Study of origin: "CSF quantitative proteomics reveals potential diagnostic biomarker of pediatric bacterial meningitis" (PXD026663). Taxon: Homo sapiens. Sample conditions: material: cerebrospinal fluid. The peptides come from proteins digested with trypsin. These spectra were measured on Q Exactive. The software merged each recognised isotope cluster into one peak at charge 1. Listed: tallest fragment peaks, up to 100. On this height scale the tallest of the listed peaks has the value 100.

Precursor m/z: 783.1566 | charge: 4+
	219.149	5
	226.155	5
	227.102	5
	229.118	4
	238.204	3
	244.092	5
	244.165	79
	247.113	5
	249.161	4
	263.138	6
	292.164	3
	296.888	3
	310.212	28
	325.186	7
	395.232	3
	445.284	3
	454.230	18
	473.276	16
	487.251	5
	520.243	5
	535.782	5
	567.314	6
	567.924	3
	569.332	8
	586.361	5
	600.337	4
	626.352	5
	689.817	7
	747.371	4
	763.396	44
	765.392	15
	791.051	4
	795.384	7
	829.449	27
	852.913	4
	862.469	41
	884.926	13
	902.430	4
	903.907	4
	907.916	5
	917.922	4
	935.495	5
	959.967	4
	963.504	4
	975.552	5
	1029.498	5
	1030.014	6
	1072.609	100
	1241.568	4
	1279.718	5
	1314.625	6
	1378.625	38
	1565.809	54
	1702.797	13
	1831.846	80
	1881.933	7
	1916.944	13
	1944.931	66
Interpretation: FRVVSM[Oxidation]DENFHPLNELIPLVYIQDPK
Posterior probability: 90%
Could also be: none close
PTMs: oxidation on M6 | Molecular formula: C144H221N35O41S | Calculated mass: 3128.6005 Da | Share of listed intensity explained: 73% | Bonds covered: 12 of 25 | Protein: Alpha-2-macroglobulin (A2M, P01023) | Precursor neutral mass: 3128.597 Da | Order not fixed by the main ion series: F1-F10, P12-N14, Q23-D24, P25-K26
Peak identities:
- 244.165: y2
- 487.251: y4
- 600.337: y5
- 763.396: y6
- 862.469: y7
- 975.552: y8
- 1072.609: y9
- 1241.568: b10
- 1378.625: b11
- 689.817: b11^2
- 1702.797: b14
- 1831.846: b15
- 1944.931: b16
- 1029.498: b17^2
- 226.155: y2-H2O
- 1314.625: b11-CH4SO
- 907.916: b15-NH3^2
- 1916.944: a16
- 244.092: EN internal
- 263.138: VY internal
- 310.212: PLV internal
- 325.186: PLN internal
- 454.230: PLNE internal
- 473.276: PLVY internal
- 520.243: YIQD internal
- 567.314: PLNEL internal
- 586.361: PLVYI internal